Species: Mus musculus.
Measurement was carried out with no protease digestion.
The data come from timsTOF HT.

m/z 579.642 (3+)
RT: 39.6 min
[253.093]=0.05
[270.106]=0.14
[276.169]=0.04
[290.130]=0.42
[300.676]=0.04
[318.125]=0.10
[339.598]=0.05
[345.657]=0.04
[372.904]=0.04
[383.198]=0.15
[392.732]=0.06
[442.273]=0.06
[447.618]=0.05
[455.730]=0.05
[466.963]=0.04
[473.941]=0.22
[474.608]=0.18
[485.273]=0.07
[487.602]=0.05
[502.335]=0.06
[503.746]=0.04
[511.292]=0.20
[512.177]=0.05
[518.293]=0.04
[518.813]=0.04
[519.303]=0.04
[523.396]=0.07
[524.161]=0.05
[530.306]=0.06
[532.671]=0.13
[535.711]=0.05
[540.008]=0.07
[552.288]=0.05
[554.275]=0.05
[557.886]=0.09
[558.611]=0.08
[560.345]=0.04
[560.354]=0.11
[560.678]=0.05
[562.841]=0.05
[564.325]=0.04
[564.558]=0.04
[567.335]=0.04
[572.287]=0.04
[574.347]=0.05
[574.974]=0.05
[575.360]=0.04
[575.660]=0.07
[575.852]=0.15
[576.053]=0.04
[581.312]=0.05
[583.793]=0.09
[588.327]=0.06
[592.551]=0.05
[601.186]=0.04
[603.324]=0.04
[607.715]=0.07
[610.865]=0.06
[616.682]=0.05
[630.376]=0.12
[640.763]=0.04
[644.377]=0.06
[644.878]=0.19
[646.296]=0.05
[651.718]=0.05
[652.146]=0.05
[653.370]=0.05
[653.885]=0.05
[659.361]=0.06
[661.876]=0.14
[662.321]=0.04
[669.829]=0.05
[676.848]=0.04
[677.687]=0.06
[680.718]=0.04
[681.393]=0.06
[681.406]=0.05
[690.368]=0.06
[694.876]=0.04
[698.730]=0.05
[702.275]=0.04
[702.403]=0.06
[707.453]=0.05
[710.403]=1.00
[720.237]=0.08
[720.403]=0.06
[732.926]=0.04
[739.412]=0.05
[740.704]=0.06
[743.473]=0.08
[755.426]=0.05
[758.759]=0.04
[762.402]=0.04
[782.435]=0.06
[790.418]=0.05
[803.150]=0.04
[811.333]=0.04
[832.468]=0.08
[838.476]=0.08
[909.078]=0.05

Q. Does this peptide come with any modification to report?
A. Modifications to report: none.

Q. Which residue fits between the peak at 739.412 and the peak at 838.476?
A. The gap is 99.064, which matches valine (V), residue mass 99.068.

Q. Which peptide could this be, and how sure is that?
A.
  MWPGDIKAVLDKLHN - almost certain, 99%

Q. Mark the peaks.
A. 253.093 y2-NH3, 270.106 internal PGD, 290.130 a2, 318.125 b2, 383.198 y3, 511.292 y4, 519.303 y9^2, 567.335 y10-NH3^2, 575.852 y10^2, 653.370 y12-NH3^2, 661.876 y12^2, 710.403 y13^2, 739.412 y6, 838.476 y7

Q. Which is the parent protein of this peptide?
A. Pancreatic alpha-amylase 2a5 (Amy2a5, P00688), residues 214 to 228 (not unique: other genes encoding it, 2).

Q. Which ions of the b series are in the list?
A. b2.

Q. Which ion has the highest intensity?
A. The ion observed at m/z 710.403 is y13^2. It represents the last 13 residues (PGDIKAVLDKLHN), charge 2+.

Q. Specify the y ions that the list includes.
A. y3, y4, y6, y7, y9, y10, y12 and y13.